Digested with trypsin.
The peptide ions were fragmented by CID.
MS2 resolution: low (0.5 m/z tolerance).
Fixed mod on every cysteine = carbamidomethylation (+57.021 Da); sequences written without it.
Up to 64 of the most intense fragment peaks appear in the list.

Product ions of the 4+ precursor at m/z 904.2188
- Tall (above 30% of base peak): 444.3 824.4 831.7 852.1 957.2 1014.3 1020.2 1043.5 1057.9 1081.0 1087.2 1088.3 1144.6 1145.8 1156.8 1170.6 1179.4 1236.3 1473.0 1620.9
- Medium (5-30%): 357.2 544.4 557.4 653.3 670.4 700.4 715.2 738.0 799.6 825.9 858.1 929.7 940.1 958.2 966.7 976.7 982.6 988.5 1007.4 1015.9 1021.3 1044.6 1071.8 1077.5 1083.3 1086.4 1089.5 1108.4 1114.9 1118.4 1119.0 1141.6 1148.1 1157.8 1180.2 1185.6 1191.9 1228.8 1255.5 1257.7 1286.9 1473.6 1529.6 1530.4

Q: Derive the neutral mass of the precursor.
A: The m/z less the proton mass (1.00728), all multiplied by 4, is 3612.846 Da.

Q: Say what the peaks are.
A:
mz,ion
357.2,y3 +LPK
444.3,y4 +S
557.4,y5 +L
670.4,y6 +L
799.6,y7 +E
1043.5,y9 +DE
1144.6,y10 +T
1257.7,y11 +L
1108.4,y19²⁺
1156.8,y20²⁺ +P
1228.8,y22²⁺ +SG
700.4,b7
988.5,b10 +GCA
544.4,b11²⁺ +V
852.1,b17²⁺
957.2,b19²⁺ +PI
1071.8,b21²⁺ +QT
1114.9,b22²⁺ +S
1179.4,b23²⁺ +Q
1529.6,b29²⁺
653.3,y6-NH3
1473.0,b28²⁺ or y13
1044.6,y9+i
1145.8,y10+i

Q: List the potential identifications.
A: LAASDLEGCAVASGPFRPIQTSQLTDEELLSLPK
Match probability: 99%

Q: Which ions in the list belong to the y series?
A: y3, y4, y5, y6, y7, y9, y10, y11, y19, y20 and y22.